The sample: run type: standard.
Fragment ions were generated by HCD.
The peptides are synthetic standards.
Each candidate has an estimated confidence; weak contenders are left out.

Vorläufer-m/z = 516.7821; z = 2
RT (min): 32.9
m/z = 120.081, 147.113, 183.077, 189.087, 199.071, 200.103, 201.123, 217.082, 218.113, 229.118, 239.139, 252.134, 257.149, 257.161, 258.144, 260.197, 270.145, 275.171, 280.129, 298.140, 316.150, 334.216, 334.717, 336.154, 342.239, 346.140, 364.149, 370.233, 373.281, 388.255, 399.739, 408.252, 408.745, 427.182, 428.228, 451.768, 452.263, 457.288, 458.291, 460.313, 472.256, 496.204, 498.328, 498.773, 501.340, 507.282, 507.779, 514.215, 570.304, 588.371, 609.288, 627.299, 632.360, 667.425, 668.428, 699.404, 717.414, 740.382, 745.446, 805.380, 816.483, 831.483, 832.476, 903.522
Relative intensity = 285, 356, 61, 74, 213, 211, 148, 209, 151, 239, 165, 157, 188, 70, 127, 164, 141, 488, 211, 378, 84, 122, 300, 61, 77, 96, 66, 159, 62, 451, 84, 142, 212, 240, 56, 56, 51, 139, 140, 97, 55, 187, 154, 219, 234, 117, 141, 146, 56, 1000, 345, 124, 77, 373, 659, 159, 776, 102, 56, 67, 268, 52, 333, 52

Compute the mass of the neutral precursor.
Subtract 1.00728 from the m/z and multiply the result by 2: 1031.550 Da.

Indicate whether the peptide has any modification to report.
No reportable modification.

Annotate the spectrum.
147.113	y1+
275.171	y2+
388.255	y3+
501.340	y4+
588.371	y5+
717.414	y6+
816.483	y7+
408.745	y7++
903.522	y8+
452.263	y8++
217.082	b2+
316.150	b3+
257.161	y2-H2O+
258.144	y2-NH3+
699.404	y6-H2O+
399.739	y7-H2O++
199.071	b2-H2O+
298.140	b3-H2O+
427.182	b4-H2O+
514.215	b5-H2O+
627.299	b6-H2O+
740.382	b7-H2O+
189.087	a2+
507.779	parent-H2O++
201.123	int SL
229.118	int VE

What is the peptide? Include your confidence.
1) ESVESLIQK: secure

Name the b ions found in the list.
b2 and b3.

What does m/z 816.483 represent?
Identity of m/z 816.483: y7+ - the last 7 residues (VESLIQK), charge 1+.

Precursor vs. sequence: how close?
The m/z should be 516.7822 in theory, so the error is -0.2 ppm.